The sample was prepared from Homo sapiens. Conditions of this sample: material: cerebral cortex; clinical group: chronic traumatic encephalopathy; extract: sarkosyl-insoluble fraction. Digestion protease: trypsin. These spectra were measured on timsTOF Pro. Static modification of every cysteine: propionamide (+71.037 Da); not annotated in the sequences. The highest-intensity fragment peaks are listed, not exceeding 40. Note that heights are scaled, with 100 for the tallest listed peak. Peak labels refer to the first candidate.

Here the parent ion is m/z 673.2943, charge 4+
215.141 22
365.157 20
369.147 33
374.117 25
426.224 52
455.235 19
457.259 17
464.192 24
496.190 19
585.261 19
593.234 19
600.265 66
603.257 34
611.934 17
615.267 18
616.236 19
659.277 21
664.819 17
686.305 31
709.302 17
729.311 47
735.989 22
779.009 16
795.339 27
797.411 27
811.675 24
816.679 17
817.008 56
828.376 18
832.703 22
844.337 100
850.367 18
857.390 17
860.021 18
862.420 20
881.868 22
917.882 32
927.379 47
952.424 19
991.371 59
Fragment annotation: y4 at 426.22, y5 +C at 600.27, y6 +E at 729.31, y6++ at 365.16, y7 +D at 844.34, y8 +M(ox) at 991.37, y8++ at 496.19, y10++ +TI at 603.26, y14++ at 881.87, y20+++ at 816.68, b7 at 857.39, y8-CH4SO at 927.38, y8-CH4SO++ at 464.19, a2 at 215.14, int EDE at 374.12
Ranking:
- LEDEEQLAHQYETIM(ox)DECGHGR - high, 90%
Modifications: oxidation on M15; Error: +3.6 ppm; Backbone bonds with an ion: 9 of 21; Species: Homo sapiens; Stretches of unproven order: L1-E2, D3-L7, H9-E12, T13-I14, G19-R22